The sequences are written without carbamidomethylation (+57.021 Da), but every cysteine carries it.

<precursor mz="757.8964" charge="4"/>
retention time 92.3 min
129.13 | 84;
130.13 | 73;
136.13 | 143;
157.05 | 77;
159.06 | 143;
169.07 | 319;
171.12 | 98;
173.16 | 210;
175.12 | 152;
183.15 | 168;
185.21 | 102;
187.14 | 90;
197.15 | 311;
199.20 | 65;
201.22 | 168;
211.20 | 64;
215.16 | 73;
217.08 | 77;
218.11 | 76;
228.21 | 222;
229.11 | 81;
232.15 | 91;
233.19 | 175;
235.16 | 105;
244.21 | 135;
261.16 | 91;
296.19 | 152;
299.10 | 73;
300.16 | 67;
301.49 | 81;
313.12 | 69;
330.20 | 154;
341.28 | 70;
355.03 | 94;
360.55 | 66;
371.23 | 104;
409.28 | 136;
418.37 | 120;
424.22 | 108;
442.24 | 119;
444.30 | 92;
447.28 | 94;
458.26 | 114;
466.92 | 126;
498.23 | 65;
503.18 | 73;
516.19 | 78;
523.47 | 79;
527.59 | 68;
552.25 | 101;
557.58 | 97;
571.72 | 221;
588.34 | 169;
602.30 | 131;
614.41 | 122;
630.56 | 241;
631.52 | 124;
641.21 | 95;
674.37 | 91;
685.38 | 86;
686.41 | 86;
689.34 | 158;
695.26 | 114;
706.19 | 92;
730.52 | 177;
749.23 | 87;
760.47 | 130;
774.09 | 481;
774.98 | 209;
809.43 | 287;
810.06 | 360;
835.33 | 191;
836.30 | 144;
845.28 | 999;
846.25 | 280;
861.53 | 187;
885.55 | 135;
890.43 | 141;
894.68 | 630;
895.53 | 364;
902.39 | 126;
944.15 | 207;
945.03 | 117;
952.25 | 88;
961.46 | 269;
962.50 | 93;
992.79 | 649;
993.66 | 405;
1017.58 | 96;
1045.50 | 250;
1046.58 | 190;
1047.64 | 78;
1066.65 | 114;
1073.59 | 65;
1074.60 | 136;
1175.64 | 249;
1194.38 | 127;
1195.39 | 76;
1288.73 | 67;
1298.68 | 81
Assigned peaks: 175.12 y1 | 588.34 y5 | 630.56 y11(2+) | 774.09 y14(2+) | 809.43 y15(2+) | 845.28 y16(2+) | 894.68 y17(2+) | 944.15 y18(2+) | 992.79 y19(2+) | 835.33 b7 | 418.37 b7(2+) | 466.92 b8(2+) | 1045.50 b9 | 523.47 b9(2+) | 157.05 y1-H2O | 313.12 y2-H2O | 371.23 y3-NH3 | 685.38 y6-H2O | 686.41 y6-NH3 | 235.16 a2 | 730.52 y13(2+) or b6-H2O | 885.55 b17(2+) or y17-H2O(2+) | 136.13 immonium Y | 159.06 immonium W | 1046.58 b9 M+1
First choice: YVAHNYSPLPVVAASAEGVWITDVTGRR
Est. probability: 0.98
Calculated mass: 3027.5567 Da
Error: -0.1 ppm
Matched intensity: 37%
Bonds covered: 11 of 27
Order not fixed by the main ion series: Y1-S7, S15-E17, G18-D23, V24-R27

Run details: The biological material was derived from Mycolicibacterium smegmatis. Recorded for this sample: material: whole cells; medium: Middlebrook 7H9; time: mid-exponential phase (OD600 0.8); genotype: nagA deletion mutant. The protein sample was treated with trypsin for digestion. Mass spectrometer used: Orbitrap Fusion. Fragment masses are of low resolution, good to about 0.5 m/z.